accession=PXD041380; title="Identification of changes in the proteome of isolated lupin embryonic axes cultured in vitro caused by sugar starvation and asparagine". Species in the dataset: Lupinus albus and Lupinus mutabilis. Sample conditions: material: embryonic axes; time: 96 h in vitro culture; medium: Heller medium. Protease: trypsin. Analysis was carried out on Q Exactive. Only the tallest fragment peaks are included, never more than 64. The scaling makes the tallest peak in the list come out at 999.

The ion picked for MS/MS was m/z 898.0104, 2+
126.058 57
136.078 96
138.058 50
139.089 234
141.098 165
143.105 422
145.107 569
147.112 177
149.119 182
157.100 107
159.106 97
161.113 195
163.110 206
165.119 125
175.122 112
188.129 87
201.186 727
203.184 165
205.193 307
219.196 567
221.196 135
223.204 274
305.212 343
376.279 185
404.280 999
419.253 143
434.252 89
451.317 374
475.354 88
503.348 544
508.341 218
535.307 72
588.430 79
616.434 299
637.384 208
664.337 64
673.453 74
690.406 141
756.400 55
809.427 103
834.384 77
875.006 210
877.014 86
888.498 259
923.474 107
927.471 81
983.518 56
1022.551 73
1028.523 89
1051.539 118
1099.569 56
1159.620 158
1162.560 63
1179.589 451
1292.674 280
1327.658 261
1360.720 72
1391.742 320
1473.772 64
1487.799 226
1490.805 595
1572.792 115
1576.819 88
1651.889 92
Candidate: (itraq8)-VVIGAQNGDEGK(itraq8) (0.99)
Modifications: an iTRAQ 8-plex tag on the N-terminus and an iTRAQ 8-plex tag on K12; Mass error: -1.9 ppm; Backbone bonds with an ion: 10 of 11; Residues whose order the peaks leave open: G8-D9
Assigned peaks:
  451.317 y1
  508.341 y2
  637.384 y3
  809.427 y5
  923.474 y6
  1051.539 y7
  1179.589 y9
  1292.674 y10
  1391.742 y11
  404.280 b1
  503.348 b2
  616.434 b3
  673.453 b4
  1162.560 y9-NH3
  475.354 a2
  305.212 cleaved tag